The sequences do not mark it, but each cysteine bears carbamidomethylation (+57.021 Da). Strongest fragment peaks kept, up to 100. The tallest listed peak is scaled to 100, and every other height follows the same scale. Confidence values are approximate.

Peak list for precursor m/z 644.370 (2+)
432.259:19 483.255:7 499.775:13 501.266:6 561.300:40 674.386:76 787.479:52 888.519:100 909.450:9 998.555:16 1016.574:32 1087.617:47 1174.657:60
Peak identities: y4 432.259, y5 +E 561.300, y6 +L 674.386, y7 +L 787.479, y8 +T 888.519, y9 +Q 1016.574, y10 +A 1087.617, y11 +S 1174.657, b5 501.266, y9-H2O 998.555, b5-H2O 483.255
Interpretation: ISAQTLLEAVSR
Match confidence: 0.99
Mods: none
Formula: C55H98N16O19
Theoretical neutral mass: 1286.7194 Da
Explained intensity: 95%
Bond coverage: 8 of 11
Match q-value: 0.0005

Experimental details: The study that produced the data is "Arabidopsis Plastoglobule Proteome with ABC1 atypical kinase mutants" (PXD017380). Taxonomy: Arabidopsis thaliana. Sample conditions: strain: Col-0; time: 2.5 weeks growth; medium: soil, 16 hour photoperiod. The digestion used trypsin. These spectra were measured on Q Exactive.